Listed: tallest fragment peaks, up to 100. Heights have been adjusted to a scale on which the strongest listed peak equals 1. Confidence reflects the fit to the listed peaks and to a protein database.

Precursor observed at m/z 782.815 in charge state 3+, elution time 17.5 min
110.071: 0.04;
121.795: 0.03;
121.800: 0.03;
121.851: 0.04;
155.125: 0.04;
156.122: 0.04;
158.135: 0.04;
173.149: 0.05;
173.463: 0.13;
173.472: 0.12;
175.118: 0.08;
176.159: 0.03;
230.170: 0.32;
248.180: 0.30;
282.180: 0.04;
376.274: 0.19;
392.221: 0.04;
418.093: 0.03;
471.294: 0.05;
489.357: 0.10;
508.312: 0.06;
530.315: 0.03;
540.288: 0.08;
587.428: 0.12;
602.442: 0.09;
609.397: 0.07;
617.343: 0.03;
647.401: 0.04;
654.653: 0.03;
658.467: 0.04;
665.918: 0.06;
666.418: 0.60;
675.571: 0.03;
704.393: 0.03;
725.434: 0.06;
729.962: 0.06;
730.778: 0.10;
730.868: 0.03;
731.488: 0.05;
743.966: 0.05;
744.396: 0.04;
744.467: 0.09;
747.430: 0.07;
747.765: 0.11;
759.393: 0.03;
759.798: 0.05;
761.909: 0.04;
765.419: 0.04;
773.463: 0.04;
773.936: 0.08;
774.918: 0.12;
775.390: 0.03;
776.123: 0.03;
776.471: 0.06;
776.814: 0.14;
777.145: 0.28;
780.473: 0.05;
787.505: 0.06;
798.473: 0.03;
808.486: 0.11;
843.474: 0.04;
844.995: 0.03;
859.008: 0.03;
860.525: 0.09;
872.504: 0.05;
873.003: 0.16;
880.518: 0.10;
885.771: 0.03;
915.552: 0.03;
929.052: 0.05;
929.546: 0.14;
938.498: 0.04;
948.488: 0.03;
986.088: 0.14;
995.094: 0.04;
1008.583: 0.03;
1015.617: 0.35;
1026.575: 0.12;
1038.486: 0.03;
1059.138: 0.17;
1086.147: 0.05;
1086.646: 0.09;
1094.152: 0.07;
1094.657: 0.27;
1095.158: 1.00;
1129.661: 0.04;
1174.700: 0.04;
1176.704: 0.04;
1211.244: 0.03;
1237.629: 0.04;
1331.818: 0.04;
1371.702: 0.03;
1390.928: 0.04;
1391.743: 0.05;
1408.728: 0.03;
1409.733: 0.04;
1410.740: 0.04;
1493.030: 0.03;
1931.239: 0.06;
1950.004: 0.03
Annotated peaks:
| m/z | ion |
|---|---|
| 666.418 | y7 2+ |
| 1015.617 | b5 |
| 230.170 | tag ion |
| 777.145 | precursor-NH3 3+ |
| 376.274 | y1 |
| 873.003 | b9 2+ |
| 929.546 | b10 2+ |
| 986.088 | b11 2+ |
| 776.814 | precursor-H2O 3+ |
| 587.428 | b1 |
| 808.486 | b8 2+ |
| 880.518 | y11 2+ |
| 489.357 | y2 |
| 860.525 | y5 |
| 744.467 | b7 2+ M+1 |
| 602.442 | y3 |
| 609.397 | y6 2+ |
| 787.505 | b3 |
| 508.312 | b5 2+ |
| 743.966 | b7 2+ |
| 780.473 | y9 2+ |
| 731.488 | y4 |
| 1129.661 | b6 |
| 658.467 | b2 |
| 1331.818 | y7 |
| 844.995 | y10 2+ |
Leading candidate: (tmt)-K(tmt)AELDNK(tmt)EEIIK(tmt)
Match probability: 0.99
Other possibilities: none close
Elemental formula: C94[13C]16H188N20[15N]4O30
Theoretical neutral mass: 2345.4341 Da
Explained intensity: 41%
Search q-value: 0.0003
Protein match: Cobalamin-independent methionine synthase MetE C-terminal/archaeal domain-containing protein (CTHT_0019270, G0S313)
Residues: 314-325
Observed mass: 2345.423 Da

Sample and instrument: Sample source (organism): Thermochaetoides thermophila. The sample was digested using trypsin. Recorded with HCD fragmentation (instrument: Q Exactive Plus).